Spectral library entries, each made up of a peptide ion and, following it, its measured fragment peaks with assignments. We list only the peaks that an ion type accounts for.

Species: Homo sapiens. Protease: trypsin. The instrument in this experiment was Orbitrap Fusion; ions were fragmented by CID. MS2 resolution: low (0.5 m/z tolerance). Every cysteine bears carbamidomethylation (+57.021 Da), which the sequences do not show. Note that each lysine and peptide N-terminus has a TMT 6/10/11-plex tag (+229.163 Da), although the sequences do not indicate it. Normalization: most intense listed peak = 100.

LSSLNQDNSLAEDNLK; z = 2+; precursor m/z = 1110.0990
376.21   12 <y1> / 499.53   22 <b3-H2O> / 517.44   13 <b3> / 586.40   16 <y3-NH3> / 603.44   100 <y3> /
604.36   37 <y3 iso1> / 630.53   28 <b4> / 718.56   27 <y4> / 847.61   13 <y5> / 872.53   19 <b6> /
918.42   41 <y6> / 987.57   83 <b7> / 1083.63   17 <b8-H2O> / 1118.57   15 <y8> / 1188.58   18 <b9> /
1232.82   81 <y9> / 1233.83   38 <y9 iso1> / 1301.74   18 <b10> / 1355.92   16 <b11-NH3> / 1501.89   24 <b12> /
1502.72   22 <b12 iso1> / 1616.78   49 <b13> / 1617.85   53 <b13 iso1>
Probability correct: 99%

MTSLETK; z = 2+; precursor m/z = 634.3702
333.30   20 <a1> / 361.20   50 <b1> / 376.30   34 <y1> / 462.36   37 <b2> / 463.36   13 <b2 iso1> /
477.42   83 <y2> / 478.32   19 <y2 iso1> / 549.34   21 <b3> / 606.32   54 <y3> / 607.45   26 <y3 iso1> /
625.61   82 <precursor-H2O^2+> / 644.41   11 <b4-H2O> / 662.40   34 <b4> / 663.47   12 <b4 iso1> / 719.45   16 <y4> /
763.50   26 <a5> / 791.47   100 <b5> / 792.53   30 <b5 iso1> / 806.62   53 <y5> / 807.59   16 <y5 iso1> /
892.52   14 <b6> / 907.62   100 <y6> / 908.59   74 <y6 iso1>
Probability correct: 99%

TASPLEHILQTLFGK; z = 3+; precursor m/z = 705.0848
376.33   14 <y1> / 433.35   51 <y2> / 434.28   10 <y2 iso1> / 483.54   90 <b7^2+> / 540.01   98 <b8^2+> /
580.38   98 <y3> / 581.39   35 <y3 iso1> / 596.55   60 <b9^2+> / 643.67   8 <y9^2+> / 660.59   72 <b10^2+> /
693.55   41 <y4> / 694.50   20 <y4 iso1> / 711.08   8 <b11^2+> / 758.69   100 <b12-H2O^2+> / 767.66   64 <b12^2+> /
776.61   6 <y5-H2O> / 794.61   31 <y5> / 795.51   13 <y5 iso1> / 828.45   21 <b6> / 841.22   73 <b13^2+> /
869.75   28 <b14^2+> / 922.65   20 <y6> / 923.63   11 <y6 iso1> / 965.54   9 <b7> / 1035.68   30 <y7> /
1036.73   20 <y7 iso1>
Probability correct: 99%

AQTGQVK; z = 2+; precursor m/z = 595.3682
273.30   25 <a1> / 301.25   32 <b1> / 376.31   100 <y1> / 377.23   15 <y1 iso1> / 429.32   39 <b2> /
475.35   41 <y2> / 530.35   39 <b3> / 586.22   65 <precursor-H2O^2+> / 660.40   50 <y4> / 661.39   20 <y4 iso1> /
687.40   17 <a5> / 715.38   52 <b5> / 761.48   52 <y5> / 814.53   91 <b6> / 815.46   30 <b6 iso1> /
889.54   49 <y6> / 890.61   18 <y6 iso1>
Probability correct: 99%

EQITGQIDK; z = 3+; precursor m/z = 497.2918
302.86   12 <y3^2+> / 351.32   17 <b4^2+> / 370.78   13 <b5-H2O^2+> / 376.30   22 <y1> / 377.30   8 <y1 iso1> /
379.71   3 <b5^2+> / 395.44   10 <y5^2+> / 443.79   36 <b6^2+> / 445.91   6 <y6^2+> / 491.34   100 <y2> /
492.23   20 <y2 iso1> / 600.37   24 <b3> / 601.38   7 <b3 iso1> / 604.43   32 <y3> / 605.40   6 <y3 iso1> /
701.42   26 <b4> / 702.36   9 <b4 iso1> / 758.51   9 <b5> / 759.46   3 <b5 iso1> / 886.51   51 <b6> /
887.49   20 <b6 iso1>
Probability correct: 99%